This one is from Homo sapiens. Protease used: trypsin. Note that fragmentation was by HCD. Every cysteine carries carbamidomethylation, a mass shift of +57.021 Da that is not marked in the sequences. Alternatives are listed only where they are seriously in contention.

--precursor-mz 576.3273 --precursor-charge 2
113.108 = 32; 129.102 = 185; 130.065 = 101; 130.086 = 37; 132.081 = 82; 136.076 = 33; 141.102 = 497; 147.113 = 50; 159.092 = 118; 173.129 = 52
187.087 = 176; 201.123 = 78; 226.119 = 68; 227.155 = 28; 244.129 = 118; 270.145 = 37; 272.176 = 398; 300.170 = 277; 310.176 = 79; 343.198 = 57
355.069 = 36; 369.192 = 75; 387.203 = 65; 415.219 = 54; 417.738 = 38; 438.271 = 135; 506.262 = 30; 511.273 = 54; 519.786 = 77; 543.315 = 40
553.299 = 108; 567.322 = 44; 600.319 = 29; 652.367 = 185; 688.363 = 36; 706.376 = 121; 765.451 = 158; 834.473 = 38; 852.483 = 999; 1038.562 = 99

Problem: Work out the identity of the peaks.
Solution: 147.113 y1, 310.176 y2, 438.271 y3, 553.299 y4, 652.367 y5, 765.451 y6, 852.483 y7, 1038.562 y8, 519.786 y8(2+), 300.170 b2, 387.203 b3, 129.102 y1-H2O, 130.086 y1-NH3, 834.473 y7-H2O, 417.738 y7-H2O(2+), 511.273 y8-NH3(2+), 369.192 b3-H2O, 272.176 a2, 567.322 precursor-H2O(2+), 173.129 int SI-CO, 201.123 int SI, 244.129 int DK, 343.198 int VDK, 415.219 int SIVD, 506.262 int VDKY, 136.076 imm Y, 159.092 imm W

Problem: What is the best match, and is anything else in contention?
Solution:
1) LWSIVDKYK, probability 0.99

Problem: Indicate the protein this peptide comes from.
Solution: Acetyl-coenzyme A synthetase, cytoplasmic (ACSS2, Q9NR19), residues 394 to 402.

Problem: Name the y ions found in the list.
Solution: y1, y2, y3, y4, y5, y6, y7 and y8.

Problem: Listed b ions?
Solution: b2 and b3.

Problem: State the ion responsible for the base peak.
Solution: The ion y7 accounts for m/z 852.483: the last 7 residues (SIVDKYK), charge 1+.